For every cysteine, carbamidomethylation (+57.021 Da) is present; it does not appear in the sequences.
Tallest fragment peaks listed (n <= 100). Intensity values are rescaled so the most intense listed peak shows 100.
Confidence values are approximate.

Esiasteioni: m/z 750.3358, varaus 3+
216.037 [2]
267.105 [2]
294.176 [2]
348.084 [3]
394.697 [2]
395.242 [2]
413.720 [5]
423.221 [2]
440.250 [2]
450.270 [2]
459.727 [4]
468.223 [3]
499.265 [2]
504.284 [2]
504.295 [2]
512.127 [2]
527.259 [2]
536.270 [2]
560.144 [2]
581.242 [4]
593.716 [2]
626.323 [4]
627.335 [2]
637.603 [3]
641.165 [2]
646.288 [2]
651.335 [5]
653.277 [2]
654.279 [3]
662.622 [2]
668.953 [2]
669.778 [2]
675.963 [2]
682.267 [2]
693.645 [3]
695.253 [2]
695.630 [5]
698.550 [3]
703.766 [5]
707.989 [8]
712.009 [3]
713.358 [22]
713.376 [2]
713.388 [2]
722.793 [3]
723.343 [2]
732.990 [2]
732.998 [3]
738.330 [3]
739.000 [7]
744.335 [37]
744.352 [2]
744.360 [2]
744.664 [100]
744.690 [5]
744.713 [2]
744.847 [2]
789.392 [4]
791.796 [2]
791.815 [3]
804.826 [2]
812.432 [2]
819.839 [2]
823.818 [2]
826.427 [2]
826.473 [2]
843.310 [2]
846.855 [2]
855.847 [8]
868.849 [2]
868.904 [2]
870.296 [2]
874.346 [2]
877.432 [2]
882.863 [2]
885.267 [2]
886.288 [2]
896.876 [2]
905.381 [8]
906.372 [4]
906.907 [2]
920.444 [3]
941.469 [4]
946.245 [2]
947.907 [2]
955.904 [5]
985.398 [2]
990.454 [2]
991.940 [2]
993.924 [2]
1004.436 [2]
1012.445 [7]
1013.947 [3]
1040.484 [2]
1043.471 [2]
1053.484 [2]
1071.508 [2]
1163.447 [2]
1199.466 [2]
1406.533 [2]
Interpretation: QPLTVEHMY[+79.9663]EDISQDHVK (firm)
Modifications: phosphorylation on Y9
Elemental formula: C94H146N25O35PS
Bond coverage: 9 of 17
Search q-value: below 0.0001
From protein: Ubiquitin-like-conjugating enzyme ATG3 (ATG3, Q9NT62)
Residues: 225-242
Species: Homo sapiens
Neutral mass: 2247.986 Da
Stretches of unproven order: Q1-P2, E6-H7, M8-E10, Q14-K18
Fragment matches: 394.697: b7-17^2; 413.720: y7^2; 423.221: b4-17; 440.250: b4; 459.727: b8-18^2; 581.242: b9-18^2; 626.323: y5; 637.603: y15^3; 651.335: b6-17; 703.766: b11-17^2; 713.358: y6; 722.793: y11^2; 744.335: prec-18^3; 744.664: prec-17^3; 855.847: y13^2; 905.381: y14^2; 941.469: y8; 955.904: y15^2; 1012.445: y16^2; 1053.484: y9-17; 1406.533: b11-17

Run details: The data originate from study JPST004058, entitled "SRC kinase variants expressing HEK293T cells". The biological material was derived from Homo sapiens. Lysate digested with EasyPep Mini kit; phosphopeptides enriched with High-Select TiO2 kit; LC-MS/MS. Recorded for this sample: strain: HEK293T; material: cell lysate; extract: TiO2 phosphopeptide enrichment. Peptides were produced with trypsin as the protease.